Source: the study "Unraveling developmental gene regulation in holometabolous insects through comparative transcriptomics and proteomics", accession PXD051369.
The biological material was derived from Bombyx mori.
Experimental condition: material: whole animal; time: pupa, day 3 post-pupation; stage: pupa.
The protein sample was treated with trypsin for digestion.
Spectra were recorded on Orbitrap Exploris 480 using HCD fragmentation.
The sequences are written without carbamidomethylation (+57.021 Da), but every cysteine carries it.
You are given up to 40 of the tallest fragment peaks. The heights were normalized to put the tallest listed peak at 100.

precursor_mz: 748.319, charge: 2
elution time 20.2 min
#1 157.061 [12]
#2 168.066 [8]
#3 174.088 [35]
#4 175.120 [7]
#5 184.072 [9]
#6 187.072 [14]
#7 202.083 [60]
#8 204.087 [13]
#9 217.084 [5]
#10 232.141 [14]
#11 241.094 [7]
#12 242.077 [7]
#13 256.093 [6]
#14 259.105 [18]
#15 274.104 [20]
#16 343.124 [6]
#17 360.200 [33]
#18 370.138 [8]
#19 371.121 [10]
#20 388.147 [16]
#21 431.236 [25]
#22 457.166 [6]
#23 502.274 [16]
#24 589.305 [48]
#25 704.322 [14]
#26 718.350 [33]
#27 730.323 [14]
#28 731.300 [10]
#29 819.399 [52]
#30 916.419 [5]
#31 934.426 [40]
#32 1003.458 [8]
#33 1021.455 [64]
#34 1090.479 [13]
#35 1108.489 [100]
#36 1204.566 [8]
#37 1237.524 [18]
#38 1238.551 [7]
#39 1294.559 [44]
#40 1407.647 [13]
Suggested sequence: NSGESSDTESAAGAGR
Confidence: 0.99
Calculated monoisotopic mass: 1494.6183 Da
Share of listed intensity explained: 87%
Bond coverage: 13 of 15
Protein: Fasciclin-3 (A0A8R2HPW5)
Protein positions: 423-438
Precursor neutral mass: 1494.623 Da
Order not shown by the fragments: N1-S2, G13-A14
Fragment matches: 175.120 y1; 232.141 y2; 360.200 y4; 431.236 y5; 502.274 y6; 589.305 y7; 718.350 y8; 819.399 y9; 934.426 y10; 1021.455 y11; 1108.489 y12; 1237.524 y13; 1294.559 y14; 202.083 b2; 259.105 b3; 388.147 b4; 916.419 y10-H2O; 1090.479 y12-H2O; 184.072 b2-H2O; 241.094 b3-H2O; 242.077 b3-NH3; 370.138 b4-H2O; 371.121 b4-NH3; 457.166 b5-H2O; 174.088 a2; 187.072 int GE; 217.084 int ES; 256.093 int SGE-H2O; 274.104 int SGE